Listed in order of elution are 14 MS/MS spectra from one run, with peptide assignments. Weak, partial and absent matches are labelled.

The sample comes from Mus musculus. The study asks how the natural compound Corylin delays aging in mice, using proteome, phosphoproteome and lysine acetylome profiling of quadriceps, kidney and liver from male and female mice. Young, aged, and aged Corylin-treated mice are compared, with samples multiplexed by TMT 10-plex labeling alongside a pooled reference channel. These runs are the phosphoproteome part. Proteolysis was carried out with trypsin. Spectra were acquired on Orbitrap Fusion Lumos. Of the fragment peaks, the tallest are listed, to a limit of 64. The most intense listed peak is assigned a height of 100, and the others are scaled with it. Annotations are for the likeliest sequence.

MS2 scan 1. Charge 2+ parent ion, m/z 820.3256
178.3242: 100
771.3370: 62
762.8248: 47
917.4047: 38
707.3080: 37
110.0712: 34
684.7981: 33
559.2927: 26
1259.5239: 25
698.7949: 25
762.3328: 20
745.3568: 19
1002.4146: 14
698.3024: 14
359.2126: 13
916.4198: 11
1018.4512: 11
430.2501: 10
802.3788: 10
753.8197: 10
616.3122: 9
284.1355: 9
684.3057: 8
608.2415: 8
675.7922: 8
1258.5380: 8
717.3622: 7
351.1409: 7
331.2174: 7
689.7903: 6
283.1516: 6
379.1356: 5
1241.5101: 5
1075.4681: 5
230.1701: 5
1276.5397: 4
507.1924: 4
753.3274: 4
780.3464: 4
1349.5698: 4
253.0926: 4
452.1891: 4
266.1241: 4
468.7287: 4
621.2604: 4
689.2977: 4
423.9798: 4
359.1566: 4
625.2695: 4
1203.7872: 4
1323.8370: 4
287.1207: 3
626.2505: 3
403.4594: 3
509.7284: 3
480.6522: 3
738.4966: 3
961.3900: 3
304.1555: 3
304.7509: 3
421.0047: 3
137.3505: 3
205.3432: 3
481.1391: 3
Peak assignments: 284.1355 y2+ +HQ, 359.2126 b1+ +[TMT6plex]-E, 430.2501 b2+ +A, 559.2927 b3+ +E, 616.3122 b4+ +G, 745.3568 b5+ +E, 802.3788 b6+ +G, 916.4198 b7+ +N, 266.1241 y2-H2O+, 626.2505 y6-H3PO4+, 1258.5380 b11-H3PO4+, 698.3024 b12-H3PO4++, 331.2174 a1+, 717.3622 a5+, 771.3370 p-H3PO4++, 110.0712 Imm-H, 230.1701 whole tag
First choice: [TMT6plex]-EAEGEGNTGS[Phospho]DHQ (prob. 70%) / [TMT6plex]-EAEGEGNT[Phospho]GSDHQ (prob. 25%)
Localization is not certain.

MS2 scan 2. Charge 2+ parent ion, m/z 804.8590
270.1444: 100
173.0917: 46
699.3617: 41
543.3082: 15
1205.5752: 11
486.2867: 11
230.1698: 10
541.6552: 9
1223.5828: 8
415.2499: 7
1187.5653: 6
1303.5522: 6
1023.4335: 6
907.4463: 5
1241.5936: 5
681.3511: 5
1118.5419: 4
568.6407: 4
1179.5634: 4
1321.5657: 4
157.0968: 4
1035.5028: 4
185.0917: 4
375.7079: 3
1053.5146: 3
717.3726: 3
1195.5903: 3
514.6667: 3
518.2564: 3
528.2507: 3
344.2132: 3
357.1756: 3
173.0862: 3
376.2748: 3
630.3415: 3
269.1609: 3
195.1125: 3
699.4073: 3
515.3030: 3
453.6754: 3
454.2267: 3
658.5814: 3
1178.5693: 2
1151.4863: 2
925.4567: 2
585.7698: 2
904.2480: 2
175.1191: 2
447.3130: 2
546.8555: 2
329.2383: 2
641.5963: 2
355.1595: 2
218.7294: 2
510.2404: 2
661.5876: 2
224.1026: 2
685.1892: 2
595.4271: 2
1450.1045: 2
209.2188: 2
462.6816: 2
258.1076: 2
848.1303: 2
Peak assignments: 173.0917 y2+ +PG, 270.1444 y3+ +P, 357.1756 y4+ +S, 344.2132 b2+ +[TMT6plex]-GG, 415.2499 b3+ +A, 486.2867 b4+ +A, 543.3082 b5+ +G, 630.3415 b6+ +S, 1023.4335 b9+ +S[Phospho]PE, 1151.4863 b10+ +Q, 699.3617 b7-H3PO4+, 925.4567 b9-H3PO4+, 1053.5146 b10-H3PO4+, 1241.5936 b12-H3PO4+, 1321.5657 b12-H2O+, 157.0968 internal SP-CO, 185.0917 internal SP, 195.1125 internal PP, 258.1076 internal EQ, 355.1595 internal PEQ, 230.1698 whole tag
First choice: [TMT6plex]-GGAAGSS[Phospho]PEQTSPPG (prob. 98%)

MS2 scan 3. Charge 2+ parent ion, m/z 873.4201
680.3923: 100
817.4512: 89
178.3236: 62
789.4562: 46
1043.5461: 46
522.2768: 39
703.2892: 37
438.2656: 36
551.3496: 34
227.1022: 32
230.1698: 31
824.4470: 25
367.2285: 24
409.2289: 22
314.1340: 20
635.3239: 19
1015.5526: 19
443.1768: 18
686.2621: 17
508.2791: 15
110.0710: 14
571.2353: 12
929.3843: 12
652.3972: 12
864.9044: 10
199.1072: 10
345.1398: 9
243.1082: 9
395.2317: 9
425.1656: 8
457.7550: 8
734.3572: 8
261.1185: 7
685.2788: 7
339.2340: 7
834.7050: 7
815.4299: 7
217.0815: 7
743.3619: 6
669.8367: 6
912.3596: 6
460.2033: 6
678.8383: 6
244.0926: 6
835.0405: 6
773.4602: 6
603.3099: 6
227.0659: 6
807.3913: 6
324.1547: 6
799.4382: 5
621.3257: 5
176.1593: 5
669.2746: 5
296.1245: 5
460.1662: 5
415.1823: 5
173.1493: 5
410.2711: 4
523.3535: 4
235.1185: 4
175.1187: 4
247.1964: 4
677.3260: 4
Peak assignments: 261.1185 y2+ +QN, 703.2892 y6+, 929.3843 y8+ +PE, 367.2285 b1+ +[TMT6plex]-H, 438.2656 b2+ +A, 551.3496 b3+ +L, 680.3923 b4+ +E, 817.4512 b5+ +H, 457.7550 b6++ +P, 1043.5461 b7+ +E, 522.2768 b7++, 635.3239 b9++ +PE, 678.8383 b10++ +S, 743.3619 b11++ +E, 807.3913 b12++ +Q, 243.1082 y2-H2O+, 244.0926 y2-NH3+, 460.1662 y4-NH3+, 685.2788 y6-H2O+, 686.2621 y6-NH3+, 912.3596 y8-NH3+, 799.4382 b5-H2O+, 669.8367 b10-H2O++, 734.3572 b11-H2O++, 339.2340 a1+, 410.2711 a2+, 523.3535 a3+, 652.3972 a4+, 789.4562 a5+, 1015.5526 a7+, 864.9044 p-NH3++, 199.1072 internal PE-CO, 217.0815 internal ES, 227.1022 internal PE, 235.1185 internal HP, 296.1245 internal PES-H2O, 314.1340 internal PES, 324.1547 internal PEP, 345.1398 internal SEQ, 443.1768 internal EPES, 571.2353 internal PESEQ, 669.2746 internal PEPESE, 110.0710 Imm-H, 230.1698 whole tag
First choice: [TMT6plex]-HALEHPEPESEQN (prob. 99%)

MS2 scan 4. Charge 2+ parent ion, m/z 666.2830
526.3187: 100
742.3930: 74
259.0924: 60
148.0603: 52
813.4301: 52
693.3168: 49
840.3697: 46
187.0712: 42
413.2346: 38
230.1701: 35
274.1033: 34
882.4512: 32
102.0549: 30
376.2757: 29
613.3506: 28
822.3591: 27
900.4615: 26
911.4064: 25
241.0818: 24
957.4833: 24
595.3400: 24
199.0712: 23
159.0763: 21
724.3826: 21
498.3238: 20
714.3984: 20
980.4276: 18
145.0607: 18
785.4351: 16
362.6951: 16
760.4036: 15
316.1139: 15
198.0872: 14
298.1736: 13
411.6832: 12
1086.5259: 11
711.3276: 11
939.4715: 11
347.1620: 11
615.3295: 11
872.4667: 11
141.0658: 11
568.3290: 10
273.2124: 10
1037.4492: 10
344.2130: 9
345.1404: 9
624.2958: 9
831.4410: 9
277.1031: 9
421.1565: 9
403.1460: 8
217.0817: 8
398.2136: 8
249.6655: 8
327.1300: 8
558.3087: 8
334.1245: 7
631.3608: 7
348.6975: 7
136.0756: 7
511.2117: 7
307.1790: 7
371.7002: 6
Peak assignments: 148.0603 y1+ +E, 277.1031 y2+ +E, 334.1245 y3+ +G, 421.1565 y4+ +S, 344.2130 b2+ +[TMT6plex]-GG, 511.2117 b3+ +S[Phospho], 624.2958 b4+ +I, 711.3276 b5+ +S, 840.3697 b6+ +E, 911.4064 b7+ +A, 259.0924 y2-H2O+, 316.1139 y3-H2O+, 403.1460 y4-H2O+, 413.2346 b3-H3PO4+, 526.3187 b4-H3PO4+, 613.3506 b5-H3PO4+, 693.3168 b5-H2O+, 742.3930 b6-H3PO4+, 822.3591 b6-H2O+, 813.4301 b7-H3PO4+, 900.4615 b8-H3PO4+, 980.4276 b8-H2O+, 957.4833 b9-H3PO4+, 1037.4492 b9-H2O+, 1086.5259 b10-H3PO4+, 141.0658 internal AS-H2O, 145.0607 internal SG, 159.0763 internal AS, 187.0712 internal GE, 199.0712 internal SE-H2O, 217.0817 internal SE, 274.1033 internal SGE, 345.1404 internal EASG, 102.0549 Imm-E, 230.1701 whole tag
First choice: [TMT6plex]-GGS[Phospho]ISEASGEE (prob. 99%)

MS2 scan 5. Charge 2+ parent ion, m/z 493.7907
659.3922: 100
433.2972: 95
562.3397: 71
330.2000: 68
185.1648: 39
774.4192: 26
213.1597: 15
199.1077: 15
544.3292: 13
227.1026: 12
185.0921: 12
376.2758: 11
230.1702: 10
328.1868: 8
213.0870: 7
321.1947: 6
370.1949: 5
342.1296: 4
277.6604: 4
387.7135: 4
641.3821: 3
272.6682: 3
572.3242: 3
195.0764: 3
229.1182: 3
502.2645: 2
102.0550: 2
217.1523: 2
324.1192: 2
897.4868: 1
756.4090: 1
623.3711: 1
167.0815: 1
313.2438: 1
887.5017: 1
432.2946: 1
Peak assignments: 376.2758 y1+ +K[TMT6plex], 433.2972 y2+ +G, 562.3397 y3+ +E, 659.3922 y4+ +P, 330.2000 y4++, 774.4192 y5+ +D, 387.7135 y5++, 887.5017 y6+ +L, 213.1597 b2+ +VL, 328.1868 b3+ +D, 544.3292 y3-H2O+, 641.3821 y4-H2O+, 321.1947 y4-H2O++, 756.4090 y5-H2O+, 185.1648 a2+, 185.0921 internal DP-CO, 199.1077 internal PE-CO, 213.0870 internal DP, 227.1026 internal PE, 229.1182 internal LD, 324.1192 internal DPE-H2O, 342.1296 internal DPE, 102.0550 Imm-E, 230.1702 whole tag
First choice: VLDPEGK[TMT6plex] (prob. 99%)

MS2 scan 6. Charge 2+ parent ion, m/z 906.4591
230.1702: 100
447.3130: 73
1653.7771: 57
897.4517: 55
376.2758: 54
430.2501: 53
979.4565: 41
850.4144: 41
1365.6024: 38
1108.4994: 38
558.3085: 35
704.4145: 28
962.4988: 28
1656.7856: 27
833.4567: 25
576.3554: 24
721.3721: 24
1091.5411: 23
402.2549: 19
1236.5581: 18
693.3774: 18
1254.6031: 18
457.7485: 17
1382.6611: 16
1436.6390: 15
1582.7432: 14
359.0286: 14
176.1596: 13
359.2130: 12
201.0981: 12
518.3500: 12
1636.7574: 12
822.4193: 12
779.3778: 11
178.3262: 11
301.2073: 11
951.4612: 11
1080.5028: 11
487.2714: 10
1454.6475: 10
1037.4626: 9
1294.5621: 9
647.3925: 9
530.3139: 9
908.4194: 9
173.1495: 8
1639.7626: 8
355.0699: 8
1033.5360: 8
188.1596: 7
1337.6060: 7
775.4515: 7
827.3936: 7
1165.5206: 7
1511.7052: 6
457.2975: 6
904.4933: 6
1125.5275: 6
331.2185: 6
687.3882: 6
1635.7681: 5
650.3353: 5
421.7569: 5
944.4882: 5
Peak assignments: 447.3130 y2+ +K[TMT6plex]A, 518.3500 y3+ +A, 647.3925 y4+ +E, 775.4515 y5+ +Q, 904.4933 y6+ +E, 1033.5360 y7+ +E, 359.2130 b1+ +[TMT6plex]-E, 487.2714 b2+ +Q, 650.3353 b3+ +Y, 779.3778 b4+ +E, 908.4194 b5+ +E, 1037.4626 b6+ +E, 1165.5206 b7+ +Q, 1294.5621 b8+ +E, 1365.6024 b9+ +A, 331.2185 a1+, 1337.6060 a9+, 897.4517 p-H2O++, 230.1702 whole tag
First choice: [TMT6plex]-EQYEEEQEAK[TMT6plex]A (prob. 99%)

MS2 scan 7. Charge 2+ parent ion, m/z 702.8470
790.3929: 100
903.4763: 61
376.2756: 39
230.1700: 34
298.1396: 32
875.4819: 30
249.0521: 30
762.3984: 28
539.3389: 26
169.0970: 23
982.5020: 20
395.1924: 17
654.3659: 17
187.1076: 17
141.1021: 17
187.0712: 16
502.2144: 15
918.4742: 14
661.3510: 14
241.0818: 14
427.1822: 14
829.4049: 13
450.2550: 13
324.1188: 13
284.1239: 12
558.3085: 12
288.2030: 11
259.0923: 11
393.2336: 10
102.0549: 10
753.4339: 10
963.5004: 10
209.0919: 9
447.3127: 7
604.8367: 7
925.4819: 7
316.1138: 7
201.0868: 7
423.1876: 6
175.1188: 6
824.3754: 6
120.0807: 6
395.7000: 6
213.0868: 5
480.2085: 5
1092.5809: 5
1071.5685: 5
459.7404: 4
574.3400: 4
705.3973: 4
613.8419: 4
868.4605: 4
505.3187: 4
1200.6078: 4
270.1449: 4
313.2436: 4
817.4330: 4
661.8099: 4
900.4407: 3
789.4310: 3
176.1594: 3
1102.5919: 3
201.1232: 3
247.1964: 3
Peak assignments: 502.2144 y5+, 393.2336 b1+ +[TMT6plex]-Y, 450.2550 b2+ +G, 661.3510 b4+ +PN, 790.3929 b5+ +E, 903.4763 b6+ +L, 1071.5685 b8+ +PA, 1200.6078 b9+ +E, 187.0712 y2-H2O+, 316.1138 y3-H2O+, 762.3984 a5+, 875.4819 a6+, 298.1396 internal PAE, 427.1822 internal PAEE, 102.0549 Imm-E, 230.1700 whole tag
First choice: [TMT6plex]-YGPNELPAEEG (prob. 99%)

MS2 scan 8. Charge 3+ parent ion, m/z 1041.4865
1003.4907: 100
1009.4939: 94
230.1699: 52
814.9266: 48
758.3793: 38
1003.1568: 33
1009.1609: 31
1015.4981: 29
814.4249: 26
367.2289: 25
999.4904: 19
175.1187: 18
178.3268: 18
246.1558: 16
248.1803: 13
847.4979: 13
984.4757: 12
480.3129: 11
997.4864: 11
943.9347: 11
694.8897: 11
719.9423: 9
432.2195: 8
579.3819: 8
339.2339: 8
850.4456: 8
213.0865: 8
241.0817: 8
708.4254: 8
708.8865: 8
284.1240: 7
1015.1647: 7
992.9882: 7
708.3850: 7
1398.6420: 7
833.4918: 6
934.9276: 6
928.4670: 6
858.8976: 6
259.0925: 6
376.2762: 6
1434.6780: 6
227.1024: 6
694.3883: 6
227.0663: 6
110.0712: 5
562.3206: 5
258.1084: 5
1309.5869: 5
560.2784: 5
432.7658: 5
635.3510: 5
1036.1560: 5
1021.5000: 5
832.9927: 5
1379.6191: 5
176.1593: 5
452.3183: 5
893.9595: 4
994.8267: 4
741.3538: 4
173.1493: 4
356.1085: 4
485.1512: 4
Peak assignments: 175.1187 y1+ +R, 246.1558 y2+ +A, 432.2195 y4+ +GE, 560.2784 y5+ +Q, 758.3793 y7+ +PT, 984.4757 y9+ +PE, 367.2289 b1+ +[TMT6plex]-H, 480.3129 b2+ +I, 579.3819 b3+ +V, 708.4254 b4+ +E, 432.7658 b5++ +R, 708.3850 b10++, 814.4249 b12++ +PD, 741.3538 y7-NH3+, 847.4979 b5-NH3+, 339.2339 a1+, 452.3183 a2+, 258.1084 internal GEA, 284.1240 internal PDA, 110.0712 Imm-H, 230.1699 whole tag, 708.8865 b10++ 13C, 814.9266 b12++ 13C
First choice: [TMT6plex]-HIVERPYSGFPDAS[Phospho]SEGPEPTQGEAR (prob. 50%) / [TMT6plex]-HIVERPYSGFPDASS[Phospho]EGPEPTQGEAR (prob. 50%)
Localization is not certain.

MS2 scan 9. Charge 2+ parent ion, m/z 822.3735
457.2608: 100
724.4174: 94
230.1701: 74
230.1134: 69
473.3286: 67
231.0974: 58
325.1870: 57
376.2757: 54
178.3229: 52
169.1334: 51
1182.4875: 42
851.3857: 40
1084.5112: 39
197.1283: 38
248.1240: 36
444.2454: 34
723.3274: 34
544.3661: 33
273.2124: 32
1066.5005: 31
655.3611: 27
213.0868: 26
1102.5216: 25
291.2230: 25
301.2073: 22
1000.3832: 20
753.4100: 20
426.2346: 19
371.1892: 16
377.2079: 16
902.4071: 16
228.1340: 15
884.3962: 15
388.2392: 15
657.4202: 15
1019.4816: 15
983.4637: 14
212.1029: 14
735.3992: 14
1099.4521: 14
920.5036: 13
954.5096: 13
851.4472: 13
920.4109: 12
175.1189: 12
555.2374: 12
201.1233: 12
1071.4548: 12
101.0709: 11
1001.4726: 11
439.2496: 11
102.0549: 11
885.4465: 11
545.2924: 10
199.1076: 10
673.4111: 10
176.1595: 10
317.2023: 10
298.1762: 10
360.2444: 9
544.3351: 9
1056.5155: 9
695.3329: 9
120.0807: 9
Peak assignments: 248.1240 y2+ +QT, 444.2454 y4+ +PV, 545.2924 y5+ +T, 301.2073 b1+ +[TMT6plex]-A, 388.2392 b2+ +S, 555.2374 b3+ +S[Phospho], 723.3274 b5+ +PA, 851.3857 b6+ +Q, 1000.3832 b7+ +C[Methylthio], 1099.4521 b8+ +V, 102.0549 y1-H2O+, 230.1134 y2-H2O+, 231.0974 y2-NH3+, 426.2346 y4-H2O+, 457.2608 b3-H3PO4+, 753.4100 b6-H3PO4+, 902.4071 b7-H3PO4+, 1001.4726 b8-H3PO4+, 1102.5216 b9-H3PO4+, 1182.4875 b9-H2O+, 273.2124 a1+, 360.2444 a2+, 695.3329 a5+, 1071.4548 a8+, 298.1762 internal VTP, 325.1870 internal PVQ, 101.0709 Imm-Q, 230.1701 whole tag
First choice: [TMT6plex]-ASS[Phospho]PAQC[Methylthio]VTPVQT (prob. 99%)

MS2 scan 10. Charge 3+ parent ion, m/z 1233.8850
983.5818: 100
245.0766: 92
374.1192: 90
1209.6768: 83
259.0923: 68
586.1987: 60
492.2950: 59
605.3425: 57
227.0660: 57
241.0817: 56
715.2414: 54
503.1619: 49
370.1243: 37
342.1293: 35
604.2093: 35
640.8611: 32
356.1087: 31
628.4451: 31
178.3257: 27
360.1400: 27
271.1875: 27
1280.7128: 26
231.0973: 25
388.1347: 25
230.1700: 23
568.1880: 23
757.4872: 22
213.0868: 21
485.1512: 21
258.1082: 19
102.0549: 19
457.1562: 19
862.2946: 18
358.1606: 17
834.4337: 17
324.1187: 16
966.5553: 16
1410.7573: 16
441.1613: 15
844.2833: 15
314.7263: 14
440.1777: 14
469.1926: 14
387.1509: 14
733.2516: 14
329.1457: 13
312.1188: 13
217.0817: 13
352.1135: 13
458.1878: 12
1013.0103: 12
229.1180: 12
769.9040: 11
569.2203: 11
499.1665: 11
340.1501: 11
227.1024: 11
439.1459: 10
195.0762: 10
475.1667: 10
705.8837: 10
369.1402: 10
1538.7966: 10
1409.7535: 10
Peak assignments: none made
First choice: no reliable match

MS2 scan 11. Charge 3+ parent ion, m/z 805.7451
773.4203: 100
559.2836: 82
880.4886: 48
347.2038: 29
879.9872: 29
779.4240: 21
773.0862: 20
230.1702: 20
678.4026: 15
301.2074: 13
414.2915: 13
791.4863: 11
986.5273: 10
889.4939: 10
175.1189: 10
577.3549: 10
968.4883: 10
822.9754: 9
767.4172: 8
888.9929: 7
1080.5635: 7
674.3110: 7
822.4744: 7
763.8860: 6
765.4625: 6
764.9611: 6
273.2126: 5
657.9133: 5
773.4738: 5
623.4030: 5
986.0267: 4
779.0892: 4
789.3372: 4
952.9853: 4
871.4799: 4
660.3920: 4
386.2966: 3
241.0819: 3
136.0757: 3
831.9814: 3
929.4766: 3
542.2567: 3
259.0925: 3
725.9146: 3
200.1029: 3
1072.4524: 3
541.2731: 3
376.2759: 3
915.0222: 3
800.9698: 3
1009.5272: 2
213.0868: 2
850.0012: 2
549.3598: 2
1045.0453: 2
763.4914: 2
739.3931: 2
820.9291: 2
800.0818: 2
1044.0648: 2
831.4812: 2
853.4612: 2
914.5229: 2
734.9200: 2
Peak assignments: 175.1189 y1+ +R, 347.2038 y3+ +TA, 301.2074 b1+ +[TMT6plex]-A, 414.2915 b2+ +L, 577.3549 b3+ +Y, 678.4026 b4+ +T, 791.4863 b5+ +L, 623.4030 b7++ +PK[TMT6plex], 541.2731 y5-NH3+, 660.3920 b4-H2O+, 773.4738 b5-H2O+, 657.9133 b8-H3PO4++, 764.9611 b10-H3PO4++, 822.4744 b11-H3PO4++, 879.9872 b12-H3PO4++, 968.4883 b13-H2O++, 273.2126 a1+, 386.2966 a2+, 549.3598 a3+, 763.4914 a5+, 136.0757 Imm-Y, 230.1702 whole tag, 765.4625 b10-H3PO4++ 13C, 822.9754 b11-H3PO4++ 13C, 880.4886 b12-H3PO4++ 13C
First choice: [TMT6plex]-ALYTLPK[TMT6plex]S[Phospho]VDDDPNTAR with an M+1 precursor (prob. 75%) / another sequence or form (prob. 25%)

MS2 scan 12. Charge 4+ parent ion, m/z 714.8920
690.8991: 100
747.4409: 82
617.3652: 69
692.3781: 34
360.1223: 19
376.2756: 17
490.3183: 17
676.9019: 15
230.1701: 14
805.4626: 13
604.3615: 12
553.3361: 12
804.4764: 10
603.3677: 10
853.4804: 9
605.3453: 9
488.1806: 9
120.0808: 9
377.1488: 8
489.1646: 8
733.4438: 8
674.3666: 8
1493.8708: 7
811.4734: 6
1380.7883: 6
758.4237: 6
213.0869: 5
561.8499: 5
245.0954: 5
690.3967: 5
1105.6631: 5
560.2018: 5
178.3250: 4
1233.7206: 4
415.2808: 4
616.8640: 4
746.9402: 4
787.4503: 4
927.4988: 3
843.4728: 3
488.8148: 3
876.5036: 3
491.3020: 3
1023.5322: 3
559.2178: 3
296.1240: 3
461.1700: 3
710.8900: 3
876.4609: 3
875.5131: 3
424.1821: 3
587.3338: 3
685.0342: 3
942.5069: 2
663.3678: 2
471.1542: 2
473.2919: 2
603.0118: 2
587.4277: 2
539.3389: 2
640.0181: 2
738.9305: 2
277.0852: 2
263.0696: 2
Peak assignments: 376.2756 y1+ +K[TMT6plex], 490.3183 y2+ +N, 605.3453 y3+ +N[Deamidated], 692.3781 y4+ +S, 805.4626 y5+ +I, 876.5036 y6+ +A, 876.4609 y13++, 587.4277 b1+ +[TMT6plex]-K[TMT6plex], 415.2808 b3++ +IE, 488.8148 b4++ +F, 1105.6631 b5+ +E, 553.3361 b5++, 1233.7206 b6+ +Q, 617.3652 b6++, 1380.7883 b7+ +F, 690.8991 b7++, 1493.8708 b8+ +L, 747.4409 b8++, 473.2919 y2-NH3+, 587.3338 y3-H2O+, 674.3666 y4-H2O+, 787.4503 y5-H2O+, 738.9305 b8-NH3++, 120.0808 Imm-F, 230.1701 whole tag
First choice: [TMT6plex]-K[TMT6plex]IEFEQFLPMMQAISN[Deamidated]NK[TMT6plex] (prob. 85%) / [TMT6plex]-K[TMT6plex]IEFEQFLPMMQAISNN[Deamidated]K[TMT6plex] (prob. 5%)
Localization is not certain.

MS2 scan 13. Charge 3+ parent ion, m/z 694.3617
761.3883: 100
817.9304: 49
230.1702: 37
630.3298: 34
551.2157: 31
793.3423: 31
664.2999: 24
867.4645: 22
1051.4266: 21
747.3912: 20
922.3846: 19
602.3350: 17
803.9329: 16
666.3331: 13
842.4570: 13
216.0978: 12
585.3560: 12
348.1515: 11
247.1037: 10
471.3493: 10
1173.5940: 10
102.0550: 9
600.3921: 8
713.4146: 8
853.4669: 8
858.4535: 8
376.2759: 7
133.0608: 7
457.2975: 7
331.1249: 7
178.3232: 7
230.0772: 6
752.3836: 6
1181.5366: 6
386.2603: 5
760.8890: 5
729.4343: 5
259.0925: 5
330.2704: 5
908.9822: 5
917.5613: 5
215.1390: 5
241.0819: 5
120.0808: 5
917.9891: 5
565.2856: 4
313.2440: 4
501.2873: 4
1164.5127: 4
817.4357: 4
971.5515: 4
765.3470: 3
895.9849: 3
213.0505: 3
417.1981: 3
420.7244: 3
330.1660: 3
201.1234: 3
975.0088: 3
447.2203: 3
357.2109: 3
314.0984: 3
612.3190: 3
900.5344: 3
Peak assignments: 133.0608 y1+ +N, 247.1037 y2+ +N, 348.1515 y3+ +T, 447.2203 y4+ +V, 917.5613 y6+ +K[TMT6plex]I, 551.2157 b3+ +[TMT6plex]-C[Methylthio]GD, 664.2999 b4+ +L, 793.3423 b5+ +E, 922.3846 b6+ +E, 1051.4266 b7+ +E, 1164.5127 b8+ +L, 761.3883 b9++ +K[TMT6plex], 817.9304 b10++ +I, 867.4645 b11++ +V, 917.9891 b12++ +T, 975.0088 b13++ +N, 230.0772 y2-NH3+, 331.1249 y3-NH3+, 900.5344 y6-NH3+, 752.3836 b9-H2O++, 858.4535 b11-H2O++, 908.9822 b12-H2O++, 765.3470 a5+, 201.1234 internal VT, 216.0978 internal TN, 241.0819 internal EE-H2O, 259.0925 internal EE, 471.3493 internal LK[TMT6plex], 600.3921 internal ELK[TMT6plex], 729.4343 internal EELK[TMT6plex], 102.0550 Imm-E, 230.1702 whole tag
First choice: [TMT6plex]-C[Methylthio]GDLEEELK[TMT6plex]IVTNN (prob. 99%)

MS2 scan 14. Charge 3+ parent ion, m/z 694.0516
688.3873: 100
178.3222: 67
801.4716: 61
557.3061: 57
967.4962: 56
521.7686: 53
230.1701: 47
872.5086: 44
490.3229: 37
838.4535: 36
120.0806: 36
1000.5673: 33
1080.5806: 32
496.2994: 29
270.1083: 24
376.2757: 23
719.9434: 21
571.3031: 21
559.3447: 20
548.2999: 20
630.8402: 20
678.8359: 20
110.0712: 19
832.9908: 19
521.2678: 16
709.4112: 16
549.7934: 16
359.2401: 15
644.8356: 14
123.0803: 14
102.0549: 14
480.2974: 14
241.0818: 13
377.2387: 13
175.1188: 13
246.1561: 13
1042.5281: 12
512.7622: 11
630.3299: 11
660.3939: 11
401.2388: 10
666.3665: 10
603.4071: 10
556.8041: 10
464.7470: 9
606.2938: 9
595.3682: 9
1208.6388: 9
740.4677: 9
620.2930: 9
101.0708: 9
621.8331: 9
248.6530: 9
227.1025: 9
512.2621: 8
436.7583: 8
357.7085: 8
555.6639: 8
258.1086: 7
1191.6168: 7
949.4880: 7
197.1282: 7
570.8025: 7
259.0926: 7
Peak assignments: 175.1188 y1+ +R, 246.1561 y2+ +A, 359.2401 y3+ +L, 496.2994 y4+ +H, 248.6530 y4++, 595.3682 y5+ +V, 709.4112 y6+ +N, 838.4535 y7+ +E, 967.4962 y8+ +E, 1080.5806 y9+ +L, 1208.6388 y10+ +Q, 377.2387 b1+ +[TMT6plex]-F, 490.3229 b2+ +L, 559.3447 b3+ +S[Dehydrated], 688.3873 b4+ +E, 801.4716 b5+ +L, 872.5086 b6+ +A, 1000.5673 b7+ +Q, 949.4880 y8-H2O+, 1191.6168 y10-NH3+, 660.3939 a4+, 241.0818 internal EE-H2O, 259.0926 internal EE, 101.0708 Imm-Q, 102.0549 Imm-E, 110.0712 Imm-H, 120.0806 Imm-F, 230.1701 whole tag
First choice: [TMT6plex]-FLS[Dehydrated]ELAQLEENVHLAR (prob. 85%) / another sequence or form (prob. 15%)